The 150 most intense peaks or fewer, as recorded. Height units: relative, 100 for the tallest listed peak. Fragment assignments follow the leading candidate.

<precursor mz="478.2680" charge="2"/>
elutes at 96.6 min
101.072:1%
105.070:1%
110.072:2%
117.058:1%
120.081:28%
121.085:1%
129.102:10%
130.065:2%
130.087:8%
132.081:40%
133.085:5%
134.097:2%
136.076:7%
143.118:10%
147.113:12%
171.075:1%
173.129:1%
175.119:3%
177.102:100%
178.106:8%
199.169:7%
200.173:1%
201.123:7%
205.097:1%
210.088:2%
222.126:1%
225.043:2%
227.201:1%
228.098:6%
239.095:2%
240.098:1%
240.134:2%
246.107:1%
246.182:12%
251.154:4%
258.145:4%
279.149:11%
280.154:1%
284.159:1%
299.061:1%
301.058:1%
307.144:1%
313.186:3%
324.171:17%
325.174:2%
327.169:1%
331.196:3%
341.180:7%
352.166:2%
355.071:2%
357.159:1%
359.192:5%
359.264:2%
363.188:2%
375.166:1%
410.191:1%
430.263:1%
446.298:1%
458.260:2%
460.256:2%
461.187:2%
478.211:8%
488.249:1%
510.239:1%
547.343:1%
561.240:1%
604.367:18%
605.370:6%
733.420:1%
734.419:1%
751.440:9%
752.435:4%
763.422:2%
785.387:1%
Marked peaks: y1 +K 147.113 | y2 +V 246.182 | y3 +I 359.264 | y4 +S 446.298 | y5 +T 547.343 | y6 +G 604.367 | y7 +F 751.440 | b1 +(+57.02)-F 205.097 | b2 +F 352.166 | b4 +GT 510.239 | y1-18 129.102 | y1-17 130.087 | y7-18 733.420 | a1 177.102 | a2 324.171 | SI-28 internal 173.129 | SI internal 201.123 | GTS-18 internal 228.098 | GTS internal 246.107 | GTSI internal 359.192 | imm(F) 120.081 | imm(F) isotope 121.085 | a1 isotope 178.106 | a2 isotope 325.174 | y6 isotope 605.370
Candidate peptides:
1) (+57.02)-FFGTSIVK	good
Modifications: carbamidomethylation on the N-terminus | Formula: C46H70N10O12 | Matched intensity: 62% | Residues the ladder does not order: none

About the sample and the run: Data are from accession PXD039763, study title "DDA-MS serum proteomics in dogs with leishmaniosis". The sample was sourced from Canis lupus familiaris. Serum from healthy and Leishmania-infected dogs was pooled and processed by enrichment and fractionation to build a DDA spectral library for later SWATH-MS. Recorded for this sample: material: serum; extract: SCX elution 100 mM NH4HCO3. The protease used was trypsin. Spectra from Q Exactive.